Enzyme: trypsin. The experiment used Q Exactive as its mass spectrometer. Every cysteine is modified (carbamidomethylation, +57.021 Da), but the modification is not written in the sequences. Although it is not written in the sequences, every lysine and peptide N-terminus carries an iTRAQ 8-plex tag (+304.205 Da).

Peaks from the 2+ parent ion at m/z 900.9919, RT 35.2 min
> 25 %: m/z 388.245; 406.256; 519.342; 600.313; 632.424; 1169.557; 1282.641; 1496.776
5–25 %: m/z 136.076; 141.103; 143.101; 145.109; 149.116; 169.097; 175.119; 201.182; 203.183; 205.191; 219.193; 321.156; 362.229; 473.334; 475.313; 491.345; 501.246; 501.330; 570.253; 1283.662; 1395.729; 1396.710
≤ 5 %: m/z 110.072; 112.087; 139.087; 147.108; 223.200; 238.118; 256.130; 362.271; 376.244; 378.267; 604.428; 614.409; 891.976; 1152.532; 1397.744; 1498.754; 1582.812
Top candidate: TILP(+15.99)AAAQDVYYR - 70%
Assigned peaks: 1169.557 [y10], 406.256 [b1], 519.342 [b2], 600.313 [y4], 632.424 [b3], 1282.641 [y11], 1395.729 [y12], 501.330 [b2-H2O], 175.119 [y1], 491.345 [a2], 570.253 [int(P(+15.99)AAAQD)], 136.076 [imm. Y], 321.156 [y2-NH3], 501.246 [y3], 604.428 [a3], 1152.532 [y10-NH3], 256.130 [int(P(+15.99)AA)], 378.267 [a1], 112.087 [imm. R-NH3]